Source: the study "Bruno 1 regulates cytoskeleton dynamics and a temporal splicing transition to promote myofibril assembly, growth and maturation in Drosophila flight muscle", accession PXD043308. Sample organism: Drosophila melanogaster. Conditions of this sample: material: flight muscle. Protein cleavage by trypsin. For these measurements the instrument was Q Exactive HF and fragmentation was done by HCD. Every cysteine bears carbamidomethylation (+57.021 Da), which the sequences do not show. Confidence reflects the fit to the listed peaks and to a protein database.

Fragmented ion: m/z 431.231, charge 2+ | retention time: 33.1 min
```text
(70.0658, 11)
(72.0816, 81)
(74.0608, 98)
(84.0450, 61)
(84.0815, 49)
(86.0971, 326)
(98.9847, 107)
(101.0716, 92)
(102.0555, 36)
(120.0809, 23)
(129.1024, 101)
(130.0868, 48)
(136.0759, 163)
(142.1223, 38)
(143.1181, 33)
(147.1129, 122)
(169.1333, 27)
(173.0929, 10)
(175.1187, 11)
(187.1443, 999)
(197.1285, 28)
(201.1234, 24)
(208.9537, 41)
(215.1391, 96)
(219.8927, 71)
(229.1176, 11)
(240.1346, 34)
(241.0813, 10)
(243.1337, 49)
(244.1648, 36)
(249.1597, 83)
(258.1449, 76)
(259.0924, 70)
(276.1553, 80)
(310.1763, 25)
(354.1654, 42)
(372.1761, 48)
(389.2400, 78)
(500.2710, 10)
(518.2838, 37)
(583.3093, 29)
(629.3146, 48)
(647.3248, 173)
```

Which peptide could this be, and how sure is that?
TIEELEK (0.99)

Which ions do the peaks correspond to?
- 74.0608: a1+
- 84.0450: imm E-H2O
- 84.0815: imm K-NH3
- 86.0971: imm L/I
- 102.0555: imm E
- 129.1024: y1-H2O+
- 130.0868: y1-NH3+
- 147.1129: y1+
- 187.1443: a2+
- 197.1285: b2-H2O+
- 215.1391: b2+
- 241.0813: EE-H2O internal
- 243.1337: IE internal
- 258.1449: y2-H2O+
- 259.0924: EE internal
- 276.1553: y2+
- 354.1654: IEE-H2O internal
- 372.1761: IEE internal
- 389.2400: y3+
- 500.2710: y4-H2O+
- 518.2838: y4+
- 629.3146: y5-H2O+
- 647.3248: y5+

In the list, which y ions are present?
y1, y2, y3, y4 and y5.

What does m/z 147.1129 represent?
m/z 147.1129 is due to y1+, that is, the last residue (K), charge 1+.

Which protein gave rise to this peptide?
Glycerol-3-phosphate dehydrogenase [NAD(+)], cytoplasmic (Gpdh1, P13706), residues 284 to 290 (shared; other genes: 1).